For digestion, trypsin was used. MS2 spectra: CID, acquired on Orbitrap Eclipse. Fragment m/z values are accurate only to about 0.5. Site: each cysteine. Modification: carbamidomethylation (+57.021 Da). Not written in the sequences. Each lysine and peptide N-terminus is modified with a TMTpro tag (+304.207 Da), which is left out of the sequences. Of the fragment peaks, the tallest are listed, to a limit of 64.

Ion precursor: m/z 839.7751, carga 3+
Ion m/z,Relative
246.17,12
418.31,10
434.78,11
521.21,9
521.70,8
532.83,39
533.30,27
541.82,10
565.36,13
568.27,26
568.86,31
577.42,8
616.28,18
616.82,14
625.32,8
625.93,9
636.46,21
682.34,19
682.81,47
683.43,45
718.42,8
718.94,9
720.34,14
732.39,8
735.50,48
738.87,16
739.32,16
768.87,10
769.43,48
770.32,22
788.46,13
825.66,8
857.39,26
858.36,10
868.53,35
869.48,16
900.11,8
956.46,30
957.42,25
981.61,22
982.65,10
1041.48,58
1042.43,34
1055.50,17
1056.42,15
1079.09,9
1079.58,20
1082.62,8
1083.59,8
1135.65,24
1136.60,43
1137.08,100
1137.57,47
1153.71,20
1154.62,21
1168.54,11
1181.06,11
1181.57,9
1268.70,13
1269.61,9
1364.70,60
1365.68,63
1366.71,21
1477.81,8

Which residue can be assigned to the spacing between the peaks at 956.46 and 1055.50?
Observed 99.04, residue mass 99.07, matched to valine (V).

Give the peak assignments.
mz,ion
1137.08,b18 2+
1365.68,y12 13C
1364.70,y12
769.43,b4
682.81,y12 2+
868.53,b5
956.46,y8
857.39,y7
1135.65,b8-H2O
770.32,b4 13C
981.61,b6
1153.71,b8
1055.50,y9
869.48,b5 13C
720.34,y6
246.17,y2
1168.54,y10
434.78,b5 2+
541.82,b7 2+
858.36,y7 13C
982.65,b6 13C
768.87,y14 2+
1079.09,b17 2+
625.32,y11-H2O 2+
718.42,y13 2+
577.42,b8 2+
825.66,y15 2+
732.39,b11 2+
1082.62,b7

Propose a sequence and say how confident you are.
* YATEVITAPVLVVHDEDDAR	99%

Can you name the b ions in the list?
b4, b5, b6, b7, b8, b11, b17 and b18.

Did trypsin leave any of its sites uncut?
No site was missed.